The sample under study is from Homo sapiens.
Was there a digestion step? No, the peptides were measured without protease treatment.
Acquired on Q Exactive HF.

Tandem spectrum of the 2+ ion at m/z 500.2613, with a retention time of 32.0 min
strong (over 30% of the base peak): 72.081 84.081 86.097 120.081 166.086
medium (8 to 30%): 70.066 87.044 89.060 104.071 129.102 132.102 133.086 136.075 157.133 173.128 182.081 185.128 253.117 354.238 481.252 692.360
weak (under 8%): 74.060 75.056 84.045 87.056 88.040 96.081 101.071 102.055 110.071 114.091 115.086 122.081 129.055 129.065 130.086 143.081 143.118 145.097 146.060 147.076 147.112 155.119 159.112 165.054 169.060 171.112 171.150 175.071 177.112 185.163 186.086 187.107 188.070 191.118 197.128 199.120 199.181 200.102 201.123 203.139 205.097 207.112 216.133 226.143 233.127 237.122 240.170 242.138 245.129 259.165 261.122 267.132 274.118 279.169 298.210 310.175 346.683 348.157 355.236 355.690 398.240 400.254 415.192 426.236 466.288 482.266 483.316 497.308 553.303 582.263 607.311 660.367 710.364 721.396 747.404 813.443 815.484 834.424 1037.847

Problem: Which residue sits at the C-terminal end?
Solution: Phenylalanine (F).

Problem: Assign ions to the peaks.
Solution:
- y1, 166.09
- y2, 253.12
- b2, 216.13
- b4, 400.25
- b5, 497.31
- b6, 660.37
- b7, 747.40
- b8, 834.42
- y5-H2O, 582.26
- PYS internal, 348.16
- Imm-P, 70.07
- Imm-K-NH3, 84.08
- Imm-L/I, 86.10
- Imm-F, 120.08
- Imm-Y, 136.08

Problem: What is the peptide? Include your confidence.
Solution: KSALPYSSF (confident, 99%)

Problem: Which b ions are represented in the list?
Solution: b2, b4, b5, b6, b7 and b8.